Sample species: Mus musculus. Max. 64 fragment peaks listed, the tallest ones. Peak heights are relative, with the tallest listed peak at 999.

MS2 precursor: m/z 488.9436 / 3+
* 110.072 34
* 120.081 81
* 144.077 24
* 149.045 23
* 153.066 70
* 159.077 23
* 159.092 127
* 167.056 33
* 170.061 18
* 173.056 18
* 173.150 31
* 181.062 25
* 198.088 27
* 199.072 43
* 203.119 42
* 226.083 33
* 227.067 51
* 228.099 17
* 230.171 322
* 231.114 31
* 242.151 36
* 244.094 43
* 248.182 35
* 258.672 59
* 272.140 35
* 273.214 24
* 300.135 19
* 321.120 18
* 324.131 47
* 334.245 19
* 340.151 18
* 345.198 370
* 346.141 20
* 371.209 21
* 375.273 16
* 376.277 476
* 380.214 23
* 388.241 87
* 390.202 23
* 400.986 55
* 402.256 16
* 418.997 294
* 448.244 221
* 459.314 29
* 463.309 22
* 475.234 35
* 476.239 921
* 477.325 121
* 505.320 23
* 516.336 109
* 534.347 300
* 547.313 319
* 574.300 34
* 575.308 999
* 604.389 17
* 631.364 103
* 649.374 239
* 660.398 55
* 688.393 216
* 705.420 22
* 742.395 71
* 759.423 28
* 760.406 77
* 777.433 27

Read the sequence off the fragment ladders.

Precursor record: m/z 488.9436 | charge 3+ | neutral mass 1463.809 Da.

y ions read from the C-terminal end; the starting point is water plus a proton (19.018):
y1 376.277: +357.259 = K(+229.16)
y2 477.325: +101.048 = T
y3 534.347: +57.022 = G
y4 649.374: +115.027 = a gap consistent with D
y5 777.433: +128.059 = Q
Remainder from the last y ion to MH+: 687.38 = a gap that this step does not resolve

Stepping through the b ions from the N-terminus, beginning from a proton (1.007):
b1 345.198: +344.191 = a gap consistent with D, after taking off the terminal +229.16
b2 476.239: +131.041 = M
b3 575.308: +99.069 = V
b4 688.393: +113.085 = L/I

That gives [344.191 Da]MVLQ[115.027 Da]GTK(+229.16); these steps do not settle the rest. L stands for leucine or isoleucine, which have the same mass.

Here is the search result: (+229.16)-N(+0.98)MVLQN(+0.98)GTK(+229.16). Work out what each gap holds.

(+229.16)-N(+0.98) accounts for the 344.191 gap (calc. 344.190).
N(+0.98) accounts for the 115.027 gap (calc. 115.027).
The whole peptide comes to 1463.806 Da, against 1463.809 measured.

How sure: 99%
Peak labels: 575.308 [b3+], 476.239 [b2+], 376.277 [y1+], 345.198 [b1+], 230.171 [whole tag], 547.313 [a3+], 534.347 [y3+], 649.374 [y4+], 448.244 [a2+], 688.393 [b4+], 477.325 [y2+], 516.336 [y3-H2O+], 631.364 [y4-H2O+], 760.406 [y5-NH3+], 258.672 [y3-H2O++], 660.398 [a4+], 244.094 [internal QN(+0.98)], 203.119 [internal MV-CO], 242.151 [internal LQ], 231.114 [internal MV], 459.314 [y2-H2O+], 759.423 [y5-H2O+], 777.433 [y5+], 159.077 [internal GT], 380.214 [y5-H2O++], 173.056 [internal N(+0.98)G]